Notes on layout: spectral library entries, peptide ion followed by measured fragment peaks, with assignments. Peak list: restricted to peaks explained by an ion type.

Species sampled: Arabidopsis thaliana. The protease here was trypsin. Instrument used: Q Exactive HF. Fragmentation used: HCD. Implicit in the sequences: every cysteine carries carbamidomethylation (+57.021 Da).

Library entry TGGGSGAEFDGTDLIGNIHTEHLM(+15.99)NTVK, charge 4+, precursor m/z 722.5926
- 755.377 / 100 y_13 2+
- 811.920 / 68 y_14 2+
- 120.081 / 44 immonium F
- 1152.444 / 26 b_13
- 925.976 / 25 y_16 2+
- 617.252 / 24 b_8
- 159.077 / 21 b_2
- 868.463 / 20 y_15 2+
- 599.241 / 20 b_8-H2O
- 470.199 / 19 b_7-H2O
- 263.102 / 15 FD internal
- 1005.012 / 15 y_18 2+
- 1062.521 / 14 y_19 2+
- 613.301 / 13 y_10 2+
- 488.208 / 11 b_7
- 779.922 / 11 y_14-CH4SO 2+
- 131.081 / 11 a_2
- 216.098 / 9 b_3
- 399.160 / 9 b_6-H2O
- 879.351 / 9 b_10
- 1088.547 / 9 y_9
- 746.374 / 8 y_13-H2O 2+
- 273.120 / 8 b_4
- 541.619 / 8 y_14 3+
- 1265.525 / 8 b_14
- 803.415 / 8 y_14-NH3 2+
- 1134.437 / 8 b_13-H2O
- 1225.594 / 8 y_10
- 1136.060 / 7 y_20 2+
- 764.318 / 7 b_9
- 342.141 / 7 b_5-H2O
- 389.132 / 7 DGTD internal
- 201.123 / 7 TV internal
- 726.868 / 7 y_12 2+
- 147.113 / 7 y_1
- 259.106 / 6 GGGS internal
- 1054.020 / 6 y_19-NH3 2+
- 996.005 / 6 y_18-H2O 2+
- 608.307 / 6 y_5
- 102.056 / 6 immonium E
- 669.847 / 6 y_11 2+
- 1247.512 / 5 b_14-H2O
- 858.444 / 5 y_7
- 976.495 / 5 y_17 2+
- 360.152 / 5 b_5
- 893.979 / 5 y_16-CH4SO 2+
- 987.494 / 5 y_8
- 285.155 / 5 IGN internal
- 110.071 / 5 immonium H
- 258.109 / 5 GAE internal
- 836.462 / 4 y_15-CH4SO 2+
- 320.122 / 4 FDG internal
- 417.173 / 4 b_6
Confidence: 0.99

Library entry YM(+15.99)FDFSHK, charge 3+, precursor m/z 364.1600
- 136.076 / 100 immonium Y
- 120.081 / 95 immonium F
- 371.204 / 26 y_3
- 225.098 / 23 SH internal
- 633.300 / 21 y_5
- 110.072 / 16 immonium H
- 311.105 / 15 b_2
- 284.171 / 14 y_2
- 518.271 / 12 y_4
- 432.205 / 10 y_7-CH4SO 2+
- 129.102 / 10 y_1-H2O
- 147.113 / 9 y_1
- 259.639 / 9 y_4 2+
- 267.116 / 8 M(+15.99)F-CO internal
- 235.107 / 7 FS internal
- 130.086 / 7 y_1-NH3
- 266.161 / 7 y_2-H2O
- 509.204 / 4 b_4-CH4SO
- 295.110 / 4 M(+15.99)F internal
- 247.108 / 4 b_2-CH4SO
- 353.193 / 3 y_3-H2O
- 500.259 / 3 y_4-H2O
- 487.193 / 3 DFSH internal
- 458.173 / 3 b_3
- 390.687 / 3 y_6 2+
- 780.369 / 3 y_6
- 464.203 / 2 y_7 2+
- 573.196 / 2 b_4
- 263.102 / 2 FD internal
- 207.089 / 2 SH-H2O internal
- 394.179 / 2 b_3-CH4SO
- 342.828 / 2 p-CH4SO 3+
Confidence: 0.99

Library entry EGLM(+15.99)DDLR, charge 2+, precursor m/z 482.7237
- 288.203 / 100 y_2
- 518.258 / 51 y_4
- 665.292 / 43 y_5
- 601.293 / 27 y_5-CH4SO
- 175.119 / 24 y_1
- 403.229 / 17 y_3
- 301.151 / 17 y_5-CH4SO 2+
- 429.180 / 14 b_4-H2O
- 282.144 / 13 b_3-H2O
- 357.692 / 12 y_6-CH4SO 2+
- 187.072 / 11 b_2
- 389.691 / 10 y_6 2+
- 333.149 / 10 y_5 2+
- 102.055 / 9 a_1
- 169.061 / 8 b_2-H2O
- 835.389 / 5 y_7
- 378.098 / 4 M(+15.99)DD internal
- 324.635 / 4 y_5-NH3 2+
- 778.380 / 3 y_6
Confidence: 0.99

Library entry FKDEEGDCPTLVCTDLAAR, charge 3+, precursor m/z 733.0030
- 806.382 / 100 y_7
- 905.451 / 68 y_8
- 646.353 / 41 y_6
- 1018.532 / 21 y_9
- 430.279 / 20 y_4
- 545.305 / 17 y_5
- 981.359 / 17 b_8
- 133.043 / 15 immonium C(cam)
- 581.230 / 14 b_10-H2O 2+
- 1161.455 / 14 b_10-H2O
- 1292.544 / 13 b_11
- 175.119 / 13 y_1
- 181.097 / 12 PT-H2O internal
- 608.822 / 12 y_11 2+
- 120.081 / 11 immonium F
- 403.696 / 11 y_7 2+
- 171.113 / 11 PT-CO internal
- 821.335 / 6 b_7
- 317.193 / 6 y_3
- 637.772 / 5 b_11-H2O 2+
- 276.172 / 5 b_2
- 333.085 / 5 GDC internal
- 1179.466 / 5 b_10
- 1216.630 / 4 y_11
- 199.109 / 4 PT internal
- 260.106 / 4 VC internal
- 590.239 / 4 b_10 2+
- 246.156 / 3 y_2
Confidence: 0.98